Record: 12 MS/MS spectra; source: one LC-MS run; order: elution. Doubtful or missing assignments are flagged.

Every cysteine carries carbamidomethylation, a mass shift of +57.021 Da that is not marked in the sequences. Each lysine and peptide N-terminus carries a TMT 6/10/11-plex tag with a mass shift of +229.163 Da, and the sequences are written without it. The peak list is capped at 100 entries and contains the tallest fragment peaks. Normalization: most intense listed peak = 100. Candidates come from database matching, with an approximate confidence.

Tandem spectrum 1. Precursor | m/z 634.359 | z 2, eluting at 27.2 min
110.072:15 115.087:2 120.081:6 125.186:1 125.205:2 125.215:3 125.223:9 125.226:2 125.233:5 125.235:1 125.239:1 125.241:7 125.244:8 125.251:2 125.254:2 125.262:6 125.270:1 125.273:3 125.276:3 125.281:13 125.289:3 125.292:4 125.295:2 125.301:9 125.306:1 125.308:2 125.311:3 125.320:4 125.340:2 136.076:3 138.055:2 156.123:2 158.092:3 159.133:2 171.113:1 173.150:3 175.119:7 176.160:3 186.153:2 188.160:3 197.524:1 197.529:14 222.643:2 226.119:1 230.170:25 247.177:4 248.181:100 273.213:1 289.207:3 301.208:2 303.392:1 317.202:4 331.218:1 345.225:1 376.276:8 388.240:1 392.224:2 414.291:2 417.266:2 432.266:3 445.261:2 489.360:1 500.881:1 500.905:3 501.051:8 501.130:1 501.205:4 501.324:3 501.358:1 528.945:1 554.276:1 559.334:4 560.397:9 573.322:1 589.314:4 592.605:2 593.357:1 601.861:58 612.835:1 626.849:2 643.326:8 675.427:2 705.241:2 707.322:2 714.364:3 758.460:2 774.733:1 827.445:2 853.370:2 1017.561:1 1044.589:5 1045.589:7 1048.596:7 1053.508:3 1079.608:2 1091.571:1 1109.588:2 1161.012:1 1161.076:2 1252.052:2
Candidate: no peptide assigned

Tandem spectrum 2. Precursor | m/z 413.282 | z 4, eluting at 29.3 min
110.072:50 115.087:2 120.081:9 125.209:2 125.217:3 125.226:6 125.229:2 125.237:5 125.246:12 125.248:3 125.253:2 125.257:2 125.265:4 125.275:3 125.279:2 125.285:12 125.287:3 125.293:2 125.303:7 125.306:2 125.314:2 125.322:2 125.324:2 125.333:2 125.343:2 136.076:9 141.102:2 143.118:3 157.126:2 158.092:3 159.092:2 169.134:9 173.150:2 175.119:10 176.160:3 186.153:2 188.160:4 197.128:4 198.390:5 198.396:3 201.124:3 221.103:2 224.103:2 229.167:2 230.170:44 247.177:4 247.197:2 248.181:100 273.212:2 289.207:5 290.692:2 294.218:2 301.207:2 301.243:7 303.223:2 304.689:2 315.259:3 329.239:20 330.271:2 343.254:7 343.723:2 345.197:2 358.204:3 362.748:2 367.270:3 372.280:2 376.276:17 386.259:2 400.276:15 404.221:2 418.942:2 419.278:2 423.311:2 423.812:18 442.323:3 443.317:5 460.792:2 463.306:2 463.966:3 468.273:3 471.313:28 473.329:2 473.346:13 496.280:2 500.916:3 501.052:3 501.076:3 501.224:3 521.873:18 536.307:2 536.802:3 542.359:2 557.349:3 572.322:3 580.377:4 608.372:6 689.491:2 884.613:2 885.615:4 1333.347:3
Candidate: VAAHPVLKK
Match probability: 99%
Cleavages seen: 8 of 8 | Protein's organism: Gadus morhua
Fragment matches: 110.072 = Imm-H, 230.170 = intact tag, 301.243 = a1, 304.689 = b4++, 329.239 = b1, 367.270 = y2++, 372.280 = a2, 376.276 = y1, 400.276 = b2, 423.812 = y3++, 443.317 = a3, 471.313 = b3, 473.346 = y4++, 521.873 = y5++, 580.377 = a4, 608.372 = b4

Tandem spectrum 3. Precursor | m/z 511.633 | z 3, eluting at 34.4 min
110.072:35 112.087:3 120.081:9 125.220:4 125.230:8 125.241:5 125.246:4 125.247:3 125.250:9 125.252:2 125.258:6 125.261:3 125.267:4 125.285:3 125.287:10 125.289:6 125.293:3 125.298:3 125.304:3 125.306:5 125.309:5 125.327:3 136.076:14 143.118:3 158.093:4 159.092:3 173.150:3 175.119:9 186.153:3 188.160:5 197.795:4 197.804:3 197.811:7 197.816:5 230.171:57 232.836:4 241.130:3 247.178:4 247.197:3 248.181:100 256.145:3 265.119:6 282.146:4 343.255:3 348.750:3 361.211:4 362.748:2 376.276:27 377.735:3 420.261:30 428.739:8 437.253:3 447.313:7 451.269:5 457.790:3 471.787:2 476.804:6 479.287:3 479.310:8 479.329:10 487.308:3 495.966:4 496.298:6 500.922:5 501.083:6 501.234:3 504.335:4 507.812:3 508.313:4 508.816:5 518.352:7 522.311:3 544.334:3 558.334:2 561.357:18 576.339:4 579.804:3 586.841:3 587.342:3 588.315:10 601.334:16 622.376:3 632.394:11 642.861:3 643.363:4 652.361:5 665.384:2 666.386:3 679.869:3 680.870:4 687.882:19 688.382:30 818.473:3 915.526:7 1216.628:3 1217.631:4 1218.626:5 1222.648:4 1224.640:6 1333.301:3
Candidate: MTRPWAGQK
Match probability: 90%
Cleavages seen: 7 of 8 | Protein's organism: Gadus morhua
Fragment matches: 112.087 = Imm-R-NH3, 159.092 = Imm-W, 230.171 = intact tag, 361.211 = b1, 376.276 = y1, 487.308 = y2-NH3, 504.335 = y2, 544.334 = y3-NH3, 561.357 = y3, 586.841 = y8++, 587.342 = y8++ iso1, 601.334 = b3-NH3, 632.394 = y4, 818.473 = y5, 915.526 = y6

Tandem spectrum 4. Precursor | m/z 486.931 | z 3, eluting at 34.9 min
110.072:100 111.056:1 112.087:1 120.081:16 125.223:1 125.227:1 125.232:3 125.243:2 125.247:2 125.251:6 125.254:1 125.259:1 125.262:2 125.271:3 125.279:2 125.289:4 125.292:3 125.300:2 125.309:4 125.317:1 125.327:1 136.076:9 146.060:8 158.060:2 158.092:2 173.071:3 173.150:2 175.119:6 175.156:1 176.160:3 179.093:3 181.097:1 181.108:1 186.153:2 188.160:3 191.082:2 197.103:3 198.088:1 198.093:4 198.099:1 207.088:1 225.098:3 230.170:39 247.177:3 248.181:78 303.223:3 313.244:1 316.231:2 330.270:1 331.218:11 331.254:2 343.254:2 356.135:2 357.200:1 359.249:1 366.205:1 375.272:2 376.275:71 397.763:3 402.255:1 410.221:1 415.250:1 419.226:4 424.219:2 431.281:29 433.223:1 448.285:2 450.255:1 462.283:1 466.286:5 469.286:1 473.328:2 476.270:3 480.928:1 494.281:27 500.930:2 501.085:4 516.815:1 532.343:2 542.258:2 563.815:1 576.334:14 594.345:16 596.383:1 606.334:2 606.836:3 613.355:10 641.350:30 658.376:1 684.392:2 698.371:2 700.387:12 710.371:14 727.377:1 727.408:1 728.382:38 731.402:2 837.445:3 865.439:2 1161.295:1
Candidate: no peptide assigned

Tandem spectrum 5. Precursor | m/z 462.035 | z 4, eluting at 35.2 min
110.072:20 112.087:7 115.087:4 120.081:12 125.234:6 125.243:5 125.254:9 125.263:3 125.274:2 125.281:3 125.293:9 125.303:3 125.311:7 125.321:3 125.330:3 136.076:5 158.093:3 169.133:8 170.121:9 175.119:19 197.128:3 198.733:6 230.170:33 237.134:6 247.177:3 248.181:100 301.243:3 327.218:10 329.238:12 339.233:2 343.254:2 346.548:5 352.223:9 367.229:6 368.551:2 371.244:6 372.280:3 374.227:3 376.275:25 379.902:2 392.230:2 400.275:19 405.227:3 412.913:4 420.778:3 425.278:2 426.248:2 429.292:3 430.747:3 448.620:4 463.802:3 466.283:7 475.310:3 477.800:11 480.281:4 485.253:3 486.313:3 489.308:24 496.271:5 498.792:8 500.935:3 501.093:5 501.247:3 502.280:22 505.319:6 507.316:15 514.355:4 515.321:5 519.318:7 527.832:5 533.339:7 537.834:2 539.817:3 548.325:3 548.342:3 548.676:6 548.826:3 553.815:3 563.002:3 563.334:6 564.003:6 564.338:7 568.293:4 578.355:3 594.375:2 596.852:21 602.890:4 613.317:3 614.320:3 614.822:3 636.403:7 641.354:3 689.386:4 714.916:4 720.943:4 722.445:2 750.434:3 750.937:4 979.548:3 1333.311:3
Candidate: VAPRPVAGPLRPMVR
Match probability: 99%
Cleavages seen: 11 of 14 | Protein's organism: Gadus morhua
Fragment matches: 112.087 = Imm-R-NH3, 158.093 = y1-NH3, 175.119 = y1, 230.170 = intact tag, 301.243 = a1, 327.218 = b4++, 329.238 = b1, 367.229 = b5-NH3++, 372.280 = a2, 400.275 = b2, 405.227 = y3, 425.278 = b6++, 426.248 = y7-NH3++, 448.620 = b11+++, 485.253 = y4-NH3, 489.308 = b8++, 498.792 = y9++, 502.280 = y4, 537.834 = b9++, 539.817 = y10-NH3++, 548.325 = y10++, 548.826 = y10++ iso1, 594.375 = b10++, 596.852 = y11++, 636.403 = b4-NH3, 641.354 = y5-NH3, 714.916 = y13-NH3++, 750.434 = y14-NH3++, 750.937 = y14-NH3++ iso1, 979.548 = y9-NH3

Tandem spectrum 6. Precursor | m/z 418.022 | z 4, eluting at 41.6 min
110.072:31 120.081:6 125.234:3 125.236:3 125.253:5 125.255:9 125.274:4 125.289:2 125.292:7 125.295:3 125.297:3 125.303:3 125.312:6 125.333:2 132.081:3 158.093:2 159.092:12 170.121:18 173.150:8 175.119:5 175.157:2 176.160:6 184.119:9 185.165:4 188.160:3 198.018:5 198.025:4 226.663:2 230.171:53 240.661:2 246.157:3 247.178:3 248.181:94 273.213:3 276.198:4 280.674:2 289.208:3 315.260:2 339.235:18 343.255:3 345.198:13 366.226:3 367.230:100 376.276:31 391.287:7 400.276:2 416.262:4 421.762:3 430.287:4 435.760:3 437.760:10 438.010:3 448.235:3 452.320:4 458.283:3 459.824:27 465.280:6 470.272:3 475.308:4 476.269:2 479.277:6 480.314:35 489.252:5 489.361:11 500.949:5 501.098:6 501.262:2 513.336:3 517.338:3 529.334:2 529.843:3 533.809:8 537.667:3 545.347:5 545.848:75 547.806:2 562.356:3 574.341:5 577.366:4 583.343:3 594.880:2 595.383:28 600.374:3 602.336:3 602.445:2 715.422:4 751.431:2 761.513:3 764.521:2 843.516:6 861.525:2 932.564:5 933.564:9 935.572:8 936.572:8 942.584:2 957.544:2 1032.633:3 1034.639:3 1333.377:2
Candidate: HLRYHKK
Match probability: 35%
Fragment matches: 110.072 = Imm-H, 184.119 = b1++, 230.171 = intact tag, 240.661 = b2++, 339.235 = a1, 367.230 = b1, 376.276 = y1, 452.320 = a2, 480.314 = b2, 517.338 = y4++, 595.383 = y5++

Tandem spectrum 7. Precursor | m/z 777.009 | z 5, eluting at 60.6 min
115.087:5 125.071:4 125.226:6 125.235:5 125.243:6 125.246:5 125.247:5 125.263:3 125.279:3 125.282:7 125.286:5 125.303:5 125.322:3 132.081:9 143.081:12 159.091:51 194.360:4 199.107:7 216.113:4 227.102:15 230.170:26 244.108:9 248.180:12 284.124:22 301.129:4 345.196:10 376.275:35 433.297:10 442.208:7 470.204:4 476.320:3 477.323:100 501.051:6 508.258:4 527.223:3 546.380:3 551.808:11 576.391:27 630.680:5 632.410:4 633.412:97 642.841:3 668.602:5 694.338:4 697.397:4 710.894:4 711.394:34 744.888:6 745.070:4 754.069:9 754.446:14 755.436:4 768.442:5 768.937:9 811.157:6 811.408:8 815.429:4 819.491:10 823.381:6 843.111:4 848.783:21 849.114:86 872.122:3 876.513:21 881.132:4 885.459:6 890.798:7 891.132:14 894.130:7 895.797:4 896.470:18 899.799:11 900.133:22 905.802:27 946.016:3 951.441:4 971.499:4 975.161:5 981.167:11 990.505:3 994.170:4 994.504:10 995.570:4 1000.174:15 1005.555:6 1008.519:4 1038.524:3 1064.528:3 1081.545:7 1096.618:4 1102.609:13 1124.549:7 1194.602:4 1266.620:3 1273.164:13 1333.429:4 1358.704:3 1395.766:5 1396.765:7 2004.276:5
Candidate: DYWEQLKPASGRPLCPSM[+15.9949]STPEGWGVTK
Match probability: 99%
Cleavages seen: 18 of 27 | Protein's organism: Gadus morhua
Fragment matches: 159.091 = Imm-W, 199.107 = int TP, 216.113 = int GW-CO, 227.102 = int PE, 230.170 = intact tag, 244.108 = int GW, 284.124 = int PEG, 301.129 = int GWG, 345.196 = b1, 376.275 = y1, 470.204 = int PEGW, 477.323 = y2, 508.258 = b2, 527.223 = int PEGWG, 551.808 = y8++, 576.391 = y3, 630.680 = b12+++, 633.412 = y4, 694.338 = b3, 711.394 = b7++, 754.069 = b15+++, 811.408 = y13++, 815.429 = b17+++, 819.491 = y5, 823.381 = b4, 876.513 = y6, 951.441 = b5, 1005.555 = y7, 1064.528 = b6, 1102.609 = y8

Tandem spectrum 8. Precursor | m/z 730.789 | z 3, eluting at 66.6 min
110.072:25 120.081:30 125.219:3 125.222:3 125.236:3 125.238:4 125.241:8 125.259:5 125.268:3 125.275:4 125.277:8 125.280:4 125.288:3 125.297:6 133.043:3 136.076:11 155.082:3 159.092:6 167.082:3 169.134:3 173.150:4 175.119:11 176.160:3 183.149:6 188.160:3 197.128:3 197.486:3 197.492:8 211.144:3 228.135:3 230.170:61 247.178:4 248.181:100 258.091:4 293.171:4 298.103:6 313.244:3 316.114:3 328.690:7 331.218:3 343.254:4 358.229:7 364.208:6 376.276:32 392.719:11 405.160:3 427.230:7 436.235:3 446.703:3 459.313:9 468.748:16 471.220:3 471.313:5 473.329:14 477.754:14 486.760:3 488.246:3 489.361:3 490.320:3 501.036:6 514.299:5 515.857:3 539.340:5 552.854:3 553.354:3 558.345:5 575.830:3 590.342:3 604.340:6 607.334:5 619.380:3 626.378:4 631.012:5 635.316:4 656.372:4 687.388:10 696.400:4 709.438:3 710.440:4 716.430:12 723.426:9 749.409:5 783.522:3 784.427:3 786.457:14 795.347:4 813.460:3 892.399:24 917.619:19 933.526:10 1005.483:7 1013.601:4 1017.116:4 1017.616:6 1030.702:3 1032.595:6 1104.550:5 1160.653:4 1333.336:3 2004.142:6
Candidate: QLSEVFVQLPSKK
Match probability: 99%
Cleavages seen: 10 of 12 | Protein's organism: Gadus morhua
Fragment matches: 120.081 = Imm-F, 230.170 = intact tag, 358.229 = b1, 376.276 = y1, 459.313 = y4++, 471.313 = b2, 515.857 = y5++, 558.345 = b3, 687.388 = b4, 786.457 = b5, 917.619 = y4, 933.526 = b6, 1030.702 = y5, 1032.595 = b7, 1160.653 = b8

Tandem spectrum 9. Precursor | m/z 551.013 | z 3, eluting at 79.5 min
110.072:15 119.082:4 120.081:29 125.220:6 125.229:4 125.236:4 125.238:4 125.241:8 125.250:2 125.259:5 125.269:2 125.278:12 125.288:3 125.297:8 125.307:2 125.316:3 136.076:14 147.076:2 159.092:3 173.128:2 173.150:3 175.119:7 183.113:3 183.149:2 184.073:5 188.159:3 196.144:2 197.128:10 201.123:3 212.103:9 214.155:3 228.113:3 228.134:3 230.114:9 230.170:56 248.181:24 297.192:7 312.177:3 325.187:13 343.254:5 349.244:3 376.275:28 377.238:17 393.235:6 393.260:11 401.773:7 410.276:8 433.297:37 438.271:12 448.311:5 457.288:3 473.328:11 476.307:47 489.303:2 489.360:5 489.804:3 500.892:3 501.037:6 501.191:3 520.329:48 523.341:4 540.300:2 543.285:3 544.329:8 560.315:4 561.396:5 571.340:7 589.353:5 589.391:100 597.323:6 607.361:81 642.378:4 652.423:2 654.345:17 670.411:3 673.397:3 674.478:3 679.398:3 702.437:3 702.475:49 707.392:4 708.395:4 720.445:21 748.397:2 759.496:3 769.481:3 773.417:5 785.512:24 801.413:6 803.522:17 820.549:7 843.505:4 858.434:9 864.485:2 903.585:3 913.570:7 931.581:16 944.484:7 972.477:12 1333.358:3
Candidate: FVLLTQLSSGK
Match probability: 99%
Cleavages seen: 10 of 10 | Protein's organism: Gadus morhua
Fragment matches: 120.081 = Imm-F, 173.128 = int LS-CO, 183.113 = int LS-H2O, 201.123 = int LS, 212.103 = int TQ-H2O, 230.114 = int TQ, 230.170 = intact tag, 349.244 = a1, 376.275 = y1, 377.238 = b1, 433.297 = y2, 448.311 = a2, 476.307 = b2, 520.329 = y3, 561.396 = a3, 589.353 = y4-H2O, 589.391 = b3, 607.361 = y4, 674.478 = a4, 702.437 = y5-H2O, 702.475 = b4, 720.445 = y5, 785.512 = b5-H2O, 803.522 = b5, 903.585 = a6, 913.570 = b6-H2O, 931.581 = b6

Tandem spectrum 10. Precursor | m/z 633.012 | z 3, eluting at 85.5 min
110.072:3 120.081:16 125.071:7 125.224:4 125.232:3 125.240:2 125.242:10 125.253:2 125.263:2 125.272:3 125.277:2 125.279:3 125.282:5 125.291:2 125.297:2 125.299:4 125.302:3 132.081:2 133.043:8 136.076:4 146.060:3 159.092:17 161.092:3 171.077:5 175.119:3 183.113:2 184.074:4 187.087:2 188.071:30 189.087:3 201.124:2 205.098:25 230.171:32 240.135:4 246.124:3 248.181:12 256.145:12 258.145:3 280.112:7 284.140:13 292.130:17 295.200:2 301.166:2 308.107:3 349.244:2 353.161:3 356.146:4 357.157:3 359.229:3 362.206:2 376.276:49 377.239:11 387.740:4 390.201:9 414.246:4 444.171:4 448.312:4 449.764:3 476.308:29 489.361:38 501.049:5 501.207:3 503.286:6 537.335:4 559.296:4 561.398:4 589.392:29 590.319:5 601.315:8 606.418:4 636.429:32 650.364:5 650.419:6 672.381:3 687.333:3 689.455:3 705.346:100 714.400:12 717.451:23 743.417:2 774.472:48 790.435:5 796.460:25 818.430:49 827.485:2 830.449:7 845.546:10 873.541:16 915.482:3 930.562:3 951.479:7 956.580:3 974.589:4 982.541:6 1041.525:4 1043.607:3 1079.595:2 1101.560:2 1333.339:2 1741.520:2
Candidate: CLSDLPWCFLK
Match probability: 99%
Cleavages seen: 10 of 10
Fragment matches: 120.081 = Imm-F, 133.043 = Imm-C(cam), 159.092 = Imm-W, 230.171 = intact tag, 362.206 = a1, 376.276 = y1, 390.201 = b1, 444.171 = int PWC, 489.361 = y2, 503.286 = b2, 590.319 = b3, 636.429 = y3, 687.333 = b4-H2O, 705.346 = b4, 790.435 = a5, 796.460 = y4, 818.430 = b5, 915.482 = b6, 982.541 = y5, 1079.595 = y6, 1101.560 = b7
Probable co-eluting peptide: ADGAGILAAVSALAQNAR (3+), giving 175.119 = y1, 559.296 = y5, 601.315 = b5, 672.381 = y6, 714.400 = b6, 743.417 = y7, 827.485 = b7, 830.449 = y8

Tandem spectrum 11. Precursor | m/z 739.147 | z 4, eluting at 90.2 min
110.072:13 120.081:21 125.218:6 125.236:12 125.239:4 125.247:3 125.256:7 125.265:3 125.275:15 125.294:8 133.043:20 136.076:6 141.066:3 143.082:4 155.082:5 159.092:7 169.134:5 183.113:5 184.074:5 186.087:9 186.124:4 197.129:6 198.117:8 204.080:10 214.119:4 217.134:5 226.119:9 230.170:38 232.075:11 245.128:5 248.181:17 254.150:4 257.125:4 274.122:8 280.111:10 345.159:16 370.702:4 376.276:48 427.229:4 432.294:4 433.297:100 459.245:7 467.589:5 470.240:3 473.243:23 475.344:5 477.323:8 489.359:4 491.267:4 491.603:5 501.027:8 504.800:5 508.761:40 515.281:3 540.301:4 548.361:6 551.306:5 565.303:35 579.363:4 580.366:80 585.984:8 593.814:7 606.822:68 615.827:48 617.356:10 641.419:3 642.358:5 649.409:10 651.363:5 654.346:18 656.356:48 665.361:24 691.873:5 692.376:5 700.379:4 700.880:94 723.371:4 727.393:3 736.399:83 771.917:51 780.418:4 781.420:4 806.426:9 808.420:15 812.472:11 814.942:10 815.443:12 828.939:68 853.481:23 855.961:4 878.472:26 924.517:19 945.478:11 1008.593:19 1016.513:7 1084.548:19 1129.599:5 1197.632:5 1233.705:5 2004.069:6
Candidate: none found

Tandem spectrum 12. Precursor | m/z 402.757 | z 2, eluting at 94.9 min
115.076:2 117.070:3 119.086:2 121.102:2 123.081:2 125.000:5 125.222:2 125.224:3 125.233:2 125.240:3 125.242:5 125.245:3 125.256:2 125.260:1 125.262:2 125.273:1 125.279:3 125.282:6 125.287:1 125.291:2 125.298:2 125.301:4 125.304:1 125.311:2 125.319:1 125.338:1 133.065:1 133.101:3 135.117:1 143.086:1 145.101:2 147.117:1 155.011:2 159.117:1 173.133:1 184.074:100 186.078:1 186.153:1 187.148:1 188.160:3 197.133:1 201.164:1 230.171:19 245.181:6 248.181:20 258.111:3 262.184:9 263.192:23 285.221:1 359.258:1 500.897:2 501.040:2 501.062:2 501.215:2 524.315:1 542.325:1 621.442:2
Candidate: unassigned

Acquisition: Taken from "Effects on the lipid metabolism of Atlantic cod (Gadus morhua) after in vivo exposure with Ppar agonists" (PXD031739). This one is from Gadus morhua. Recorded for this sample: material: liver. The digest was prepared with trypsin. The instrument was Q Exactive, and the fragmentation method was HCD.